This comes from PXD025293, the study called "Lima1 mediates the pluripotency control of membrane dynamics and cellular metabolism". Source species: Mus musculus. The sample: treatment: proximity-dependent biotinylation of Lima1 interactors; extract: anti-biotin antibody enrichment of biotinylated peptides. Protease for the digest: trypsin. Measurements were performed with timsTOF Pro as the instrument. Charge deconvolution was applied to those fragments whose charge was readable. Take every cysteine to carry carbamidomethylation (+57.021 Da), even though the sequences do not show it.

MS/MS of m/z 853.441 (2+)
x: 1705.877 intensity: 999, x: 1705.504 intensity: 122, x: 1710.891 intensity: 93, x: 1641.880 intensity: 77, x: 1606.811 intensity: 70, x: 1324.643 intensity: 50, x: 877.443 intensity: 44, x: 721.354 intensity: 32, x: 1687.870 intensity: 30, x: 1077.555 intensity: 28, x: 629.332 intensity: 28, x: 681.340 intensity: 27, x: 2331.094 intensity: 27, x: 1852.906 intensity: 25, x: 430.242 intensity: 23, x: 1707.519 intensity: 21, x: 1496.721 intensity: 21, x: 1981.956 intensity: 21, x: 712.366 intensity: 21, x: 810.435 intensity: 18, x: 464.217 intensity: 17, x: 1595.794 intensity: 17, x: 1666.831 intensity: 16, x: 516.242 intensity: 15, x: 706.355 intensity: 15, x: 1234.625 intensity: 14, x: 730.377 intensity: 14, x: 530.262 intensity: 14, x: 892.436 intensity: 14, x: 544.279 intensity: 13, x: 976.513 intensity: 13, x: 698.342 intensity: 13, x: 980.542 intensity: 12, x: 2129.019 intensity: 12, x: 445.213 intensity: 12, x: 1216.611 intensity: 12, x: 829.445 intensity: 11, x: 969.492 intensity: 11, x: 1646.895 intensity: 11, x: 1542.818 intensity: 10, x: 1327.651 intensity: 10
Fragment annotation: y4 at 464.217, y7 at 721.354, y9 at 877.443, y10 at 976.513, y11 at 1077.555, y16 at 1606.811, b4 at 445.213, b5 at 516.242, b6 at 629.332, b7 at 730.377, b8 at 829.445, y16-CH4SO at 1542.818, b7-H2O at 712.366, precursor at 1705.877
Leading candidate: VPTM[Oxidation]ALTVGVGTVMDAK
Reliability: 90%
Elemental formula: C73H128N18O24S2; Cleavages seen: 8 of 16; Source protein: Glucosamine-6-phosphate deaminase 1 (Gnpda1, O88958); Taxon: Mus musculus; Observed mass: 1704.867 Da; Order taken from the database: P2-M4, G9-V10, G11-V13, M14-K17